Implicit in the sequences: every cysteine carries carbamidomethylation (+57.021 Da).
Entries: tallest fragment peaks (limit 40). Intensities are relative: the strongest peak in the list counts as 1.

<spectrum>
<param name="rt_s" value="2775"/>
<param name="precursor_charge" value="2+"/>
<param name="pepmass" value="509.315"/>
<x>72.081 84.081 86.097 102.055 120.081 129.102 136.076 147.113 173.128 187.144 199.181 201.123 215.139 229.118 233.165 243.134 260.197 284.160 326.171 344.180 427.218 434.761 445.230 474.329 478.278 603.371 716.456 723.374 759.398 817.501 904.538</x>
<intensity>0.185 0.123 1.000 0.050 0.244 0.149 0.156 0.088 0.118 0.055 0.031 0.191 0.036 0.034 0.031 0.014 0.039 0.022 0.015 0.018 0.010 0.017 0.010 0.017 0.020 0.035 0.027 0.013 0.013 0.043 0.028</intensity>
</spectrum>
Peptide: LSTLETILK
Chance of being right: 0.99
Next best: n/a
Theoretical neutral mass: 1016.6118 Da
Matched intensity: 73%
Bonds covered: 7 of 8
Observed mass: 1016.615 Da
Order not fixed by the main ion series: T6-I7
Peak assignments: y(1) at 147.113 | y(2) at 260.197 | y(4) at 474.329 | y(5) at 603.371 | y(6) at 716.456 | y(7) at 817.501 | y(8) at 904.538 | b(2) at 201.123 | y(1)-H2O at 129.102 | b(3)-H2O at 284.160 | a(2) at 173.128 | TL-CO internal at 187.144 | TL internal at 215.139 | LE internal at 243.134 | TLE-H2O internal at 326.171 | TLE internal at 344.180 | TLET internal at 445.230 | immonium K-NH3 at 84.081 | immonium L/I at 86.097 | immonium E at 102.055

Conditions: For digestion, trypsin was used. These spectra were measured on Q Exactive HF.